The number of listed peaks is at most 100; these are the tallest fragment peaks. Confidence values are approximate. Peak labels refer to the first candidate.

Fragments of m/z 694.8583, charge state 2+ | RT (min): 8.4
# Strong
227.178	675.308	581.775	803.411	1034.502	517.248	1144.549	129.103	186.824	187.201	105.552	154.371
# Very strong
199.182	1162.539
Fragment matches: [(199.182, "a2+"), (227.178, "b2+"), (517.248, "y9++"), (581.775, "y10++"), (675.308, "y6+"), (803.411, "y7+"), (1144.549, "y10-H2O+"), (1162.539, "y10+")]
Possible sequences:
- LLETEKEADANR (prob. 90%)
Monoisotopic mass: 1387.6943 Da
Precursor error: +5.6 ppm
Explained intensity: 69%
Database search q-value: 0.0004
Protein: Protein SCO2, mitochondrial (SCO2, P38072)
Location: 103-114
Organism: Saccharomyces cerevisiae
Observed mass: 1387.702 Da

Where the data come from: The biological material was derived from Saccharomyces cerevisiae. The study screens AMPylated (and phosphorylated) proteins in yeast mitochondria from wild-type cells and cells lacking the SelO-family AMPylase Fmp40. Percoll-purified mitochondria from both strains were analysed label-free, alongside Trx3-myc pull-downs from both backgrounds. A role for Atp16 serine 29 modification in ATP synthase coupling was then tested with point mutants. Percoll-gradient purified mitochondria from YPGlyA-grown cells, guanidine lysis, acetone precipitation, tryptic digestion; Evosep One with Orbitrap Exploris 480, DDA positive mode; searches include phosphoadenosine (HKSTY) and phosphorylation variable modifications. Sample details: material: mitochondria; genotype: fmp40 deletion; method: Orbitrap Exploris 480, DDA positive mode. Protease: trypsin. Fragmentation used: HCD.